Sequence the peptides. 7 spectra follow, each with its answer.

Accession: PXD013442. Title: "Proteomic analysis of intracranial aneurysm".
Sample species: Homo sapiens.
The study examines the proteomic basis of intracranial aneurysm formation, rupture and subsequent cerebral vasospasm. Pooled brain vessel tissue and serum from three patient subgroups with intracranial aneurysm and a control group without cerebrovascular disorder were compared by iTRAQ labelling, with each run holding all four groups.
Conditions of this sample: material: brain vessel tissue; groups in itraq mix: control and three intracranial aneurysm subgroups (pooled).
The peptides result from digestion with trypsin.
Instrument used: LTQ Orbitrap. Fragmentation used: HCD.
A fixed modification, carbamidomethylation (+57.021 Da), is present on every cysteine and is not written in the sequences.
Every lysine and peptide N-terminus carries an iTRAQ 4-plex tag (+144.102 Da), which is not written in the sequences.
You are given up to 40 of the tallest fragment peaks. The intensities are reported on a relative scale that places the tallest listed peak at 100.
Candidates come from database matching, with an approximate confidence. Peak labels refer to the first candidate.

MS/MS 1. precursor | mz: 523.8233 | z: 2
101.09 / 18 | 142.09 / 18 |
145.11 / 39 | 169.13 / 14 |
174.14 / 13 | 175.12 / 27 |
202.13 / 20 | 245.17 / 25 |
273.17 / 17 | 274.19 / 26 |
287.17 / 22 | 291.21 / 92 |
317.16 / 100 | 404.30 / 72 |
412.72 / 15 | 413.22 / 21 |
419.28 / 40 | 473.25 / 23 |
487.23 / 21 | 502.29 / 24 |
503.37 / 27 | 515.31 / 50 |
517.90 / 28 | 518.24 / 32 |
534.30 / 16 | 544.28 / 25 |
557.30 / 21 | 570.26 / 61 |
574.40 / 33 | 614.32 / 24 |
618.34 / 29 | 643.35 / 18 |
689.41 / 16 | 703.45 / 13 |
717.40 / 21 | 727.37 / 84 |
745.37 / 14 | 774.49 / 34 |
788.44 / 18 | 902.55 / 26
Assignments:
291.21 → y1
404.30 → y2
515.31 → precursor-NH3 2+
145.11 → cleaved tag
774.49 → y6
574.40 → y4
503.37 → y3
274.19 → y1-NH3
544.28 → b4
245.17 → a1
473.25 → b3
643.35 → b5
273.17 → b1
703.45 → y5
Proposed sequence: QAEAVLK, probability 0.99
Formula: C41[13C]6H83N11[15N]2O13
Protein match: Apolipoprotein B-100 (APOB, P04114)

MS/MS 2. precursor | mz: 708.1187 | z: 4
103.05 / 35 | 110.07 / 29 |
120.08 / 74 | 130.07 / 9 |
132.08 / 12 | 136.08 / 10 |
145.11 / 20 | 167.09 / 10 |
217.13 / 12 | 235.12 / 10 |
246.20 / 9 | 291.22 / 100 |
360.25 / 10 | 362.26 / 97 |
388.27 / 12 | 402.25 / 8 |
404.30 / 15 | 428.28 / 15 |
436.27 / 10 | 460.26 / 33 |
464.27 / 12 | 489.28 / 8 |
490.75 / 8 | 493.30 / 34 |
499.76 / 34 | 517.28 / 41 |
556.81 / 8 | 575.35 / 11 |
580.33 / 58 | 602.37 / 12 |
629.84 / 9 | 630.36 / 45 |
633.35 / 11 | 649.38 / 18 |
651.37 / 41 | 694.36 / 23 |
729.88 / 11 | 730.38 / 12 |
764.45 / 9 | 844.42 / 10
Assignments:
291.22 → y1
120.08 → imm(F)
630.36 → b5
517.28 → b4
460.26 → b3
110.07 → imm(H)
428.28 → y2
602.37 → a5
575.35 → y3
489.28 → a4
Proposed sequence: SLDGIPFTVDAGGLIHCIEDFHK, probability 0.90
Formula: C122[13C]6H197N31[15N]2O37S
Protein match: Lipoma-preferred partner (LPP, Q93052)

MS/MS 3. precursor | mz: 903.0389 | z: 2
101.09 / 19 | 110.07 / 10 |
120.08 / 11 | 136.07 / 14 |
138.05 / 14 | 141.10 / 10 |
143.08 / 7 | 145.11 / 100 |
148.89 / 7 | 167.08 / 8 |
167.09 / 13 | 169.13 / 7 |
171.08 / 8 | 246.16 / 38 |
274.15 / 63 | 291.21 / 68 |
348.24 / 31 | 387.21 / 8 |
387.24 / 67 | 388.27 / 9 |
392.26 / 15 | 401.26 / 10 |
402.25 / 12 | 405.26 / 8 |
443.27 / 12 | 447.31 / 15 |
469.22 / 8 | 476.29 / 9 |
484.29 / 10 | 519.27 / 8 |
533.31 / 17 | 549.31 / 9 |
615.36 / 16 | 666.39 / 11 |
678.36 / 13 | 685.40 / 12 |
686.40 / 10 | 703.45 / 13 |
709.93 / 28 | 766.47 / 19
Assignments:
145.11 → cleaved tag
291.21 → y1
387.24 → b2
274.15 → b1
246.16 → a1
709.93 → y11 2+
766.47 → y12 2+
392.26 → y2
136.07 → imm(Y)
703.45 → y5
666.39 → b5-H2O
484.29 → b3
Proposed sequence: EIPVTVYRPTLTK, probability 0.99
Formula: C78[13C]6H141N19[15N]2O22
Protein match: Isoform 3 of Periostin (POSTN, Q15063-3)

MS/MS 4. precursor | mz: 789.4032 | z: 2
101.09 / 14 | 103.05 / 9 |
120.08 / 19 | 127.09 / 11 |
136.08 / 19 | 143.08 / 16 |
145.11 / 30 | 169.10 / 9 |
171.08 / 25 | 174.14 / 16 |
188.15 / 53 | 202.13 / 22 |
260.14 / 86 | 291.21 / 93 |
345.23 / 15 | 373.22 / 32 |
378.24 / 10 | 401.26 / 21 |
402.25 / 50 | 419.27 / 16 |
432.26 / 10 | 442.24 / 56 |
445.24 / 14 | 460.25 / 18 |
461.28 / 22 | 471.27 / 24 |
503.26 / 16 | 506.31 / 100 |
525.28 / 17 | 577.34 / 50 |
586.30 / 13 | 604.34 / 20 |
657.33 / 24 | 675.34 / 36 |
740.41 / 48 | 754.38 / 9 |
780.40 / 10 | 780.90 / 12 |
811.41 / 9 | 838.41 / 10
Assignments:
506.31 → y3
291.21 → y1
260.14 → b1
442.24 → b3-H2O
577.34 → y4
402.25 → y2-NH3
740.41 → y5
675.34 → b5
373.22 → b2
145.11 → cleaved tag
657.33 → b5-H2O
401.26 → y2-H2O
136.08 → imm(Y)
460.25 → b3
419.27 → y2
345.23 → a2
780.90 → precursor-NH3 2+
780.40 → precursor-H2O 2+
838.41 → b6
432.26 → a3
Proposed sequence: DISTNYYASQK, probability 0.99
Formula: C64[13C]6H108N16[15N]2O23
Protein match: Endoplasmin (HSP90B1, P14625)

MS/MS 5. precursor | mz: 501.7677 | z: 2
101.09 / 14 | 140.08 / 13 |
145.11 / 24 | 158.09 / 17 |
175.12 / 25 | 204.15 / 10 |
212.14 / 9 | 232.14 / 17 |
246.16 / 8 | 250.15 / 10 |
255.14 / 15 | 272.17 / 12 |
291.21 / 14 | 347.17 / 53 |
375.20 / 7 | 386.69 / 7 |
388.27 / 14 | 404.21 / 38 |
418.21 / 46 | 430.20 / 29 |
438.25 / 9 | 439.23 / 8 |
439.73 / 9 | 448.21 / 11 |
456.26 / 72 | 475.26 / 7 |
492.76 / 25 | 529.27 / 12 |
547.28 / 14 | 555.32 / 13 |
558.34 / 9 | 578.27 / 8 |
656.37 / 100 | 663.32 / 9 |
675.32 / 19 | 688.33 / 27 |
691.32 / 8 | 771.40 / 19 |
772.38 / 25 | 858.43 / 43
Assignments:
656.37 → y6
456.26 → y4
347.17 → b2
430.20 → b3-H2O
492.76 → precursor-H2O 2+
175.12 → y1
145.11 → cleaved tag
771.40 → y7
232.14 → b1
158.09 → y1-NH3
255.14 → y2-NH3
547.28 → b4
555.32 → y5
272.17 → y2
529.27 → b4-H2O
448.21 → b3
204.15 → a1
438.25 → y4-H2O
439.23 → y4-NH3
Proposed sequence: SDTVPSPR, probability 0.99
Formula: C39[13C]3H71N12[15N]O15
Protein match: Fibronectin (FN1, P02751)

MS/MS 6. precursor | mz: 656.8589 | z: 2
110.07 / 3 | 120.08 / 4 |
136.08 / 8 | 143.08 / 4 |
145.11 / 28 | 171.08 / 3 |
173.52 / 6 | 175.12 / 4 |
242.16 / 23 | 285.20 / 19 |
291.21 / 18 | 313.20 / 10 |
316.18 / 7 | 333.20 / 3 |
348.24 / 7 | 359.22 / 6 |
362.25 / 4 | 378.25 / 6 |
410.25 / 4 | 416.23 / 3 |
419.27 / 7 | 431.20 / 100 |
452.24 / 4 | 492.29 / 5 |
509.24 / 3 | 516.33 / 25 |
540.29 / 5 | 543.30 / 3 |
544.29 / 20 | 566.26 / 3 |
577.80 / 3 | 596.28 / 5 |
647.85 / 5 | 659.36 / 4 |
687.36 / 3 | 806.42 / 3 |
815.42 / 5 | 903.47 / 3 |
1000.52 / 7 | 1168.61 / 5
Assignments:
145.11 → cleaved tag
242.16 → b1
285.20 → a2
313.20 → b2
136.08 → imm(Y)
1000.52 → y10
647.85 → precursor-H2O 2+
596.28 → y6
410.25 → b3
452.24 → y9 2+
175.12 → y1
903.47 → y9
509.24 → y5
806.42 → y8
Proposed sequence: PAPPPISGGGYR, probability 0.90
Formula: C57[13C]3H93N16[15N]O16

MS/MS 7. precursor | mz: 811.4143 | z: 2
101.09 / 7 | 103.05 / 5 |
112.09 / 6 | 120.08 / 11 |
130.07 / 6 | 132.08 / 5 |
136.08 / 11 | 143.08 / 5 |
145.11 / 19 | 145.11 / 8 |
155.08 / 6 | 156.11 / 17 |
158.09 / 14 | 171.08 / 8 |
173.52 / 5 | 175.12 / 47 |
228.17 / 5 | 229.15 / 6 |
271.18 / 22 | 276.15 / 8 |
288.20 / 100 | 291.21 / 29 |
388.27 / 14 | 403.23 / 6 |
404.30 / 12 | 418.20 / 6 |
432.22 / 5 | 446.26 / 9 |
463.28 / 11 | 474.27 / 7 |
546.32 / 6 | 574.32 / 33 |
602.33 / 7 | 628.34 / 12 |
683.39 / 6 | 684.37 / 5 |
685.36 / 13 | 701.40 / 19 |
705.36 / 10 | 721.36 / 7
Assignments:
288.20 → y2
175.12 → y1
574.32 → b4
271.18 → y2-NH3
701.40 → y6
145.11 → cleaved tag
158.09 → y1-NH3
705.36 → b5
446.26 → b3
276.15 → b1
474.27 → y4
546.32 → a4
403.23 → y3
112.09 → imm(R-NH3)
683.39 → y6-H2O
684.37 → y6-NH3
Proposed sequence: MLGQMTDQVADLR, probability 0.99
Formula: C64[13C]3H116N19[15N]O22S2
Protein match: Vinculin (VCL, P18206)